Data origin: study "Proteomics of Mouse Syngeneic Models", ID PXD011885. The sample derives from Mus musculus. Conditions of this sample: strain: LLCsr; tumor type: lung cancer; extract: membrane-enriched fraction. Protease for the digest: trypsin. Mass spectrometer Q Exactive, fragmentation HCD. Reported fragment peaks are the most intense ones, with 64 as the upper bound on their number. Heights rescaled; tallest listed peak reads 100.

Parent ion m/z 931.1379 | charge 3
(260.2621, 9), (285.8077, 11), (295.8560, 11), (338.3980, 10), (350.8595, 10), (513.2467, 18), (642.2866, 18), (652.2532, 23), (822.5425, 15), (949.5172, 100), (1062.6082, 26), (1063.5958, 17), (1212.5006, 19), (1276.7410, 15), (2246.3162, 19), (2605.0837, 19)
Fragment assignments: 513.2467 -> b4, 642.2866 -> b5, 652.2532 -> b11²⁺, 949.5172 -> y8, 1062.6082 -> y9, 1276.7410 -> y11
Peptide candidates:
#1 HDFIETNGDNC[+57.0215]LVTLLPLLNMAYK 90%
Elemental formula: C124H195N31O38S2
Monoisotopic mass: 2790.3721 Da
Matched intensity: 59%
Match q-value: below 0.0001
Neutral mass: 2790.392 Da
Order not fixed by the main ion series: H1-I4, T6-C11, L12-V13, T14-L15, P17-K24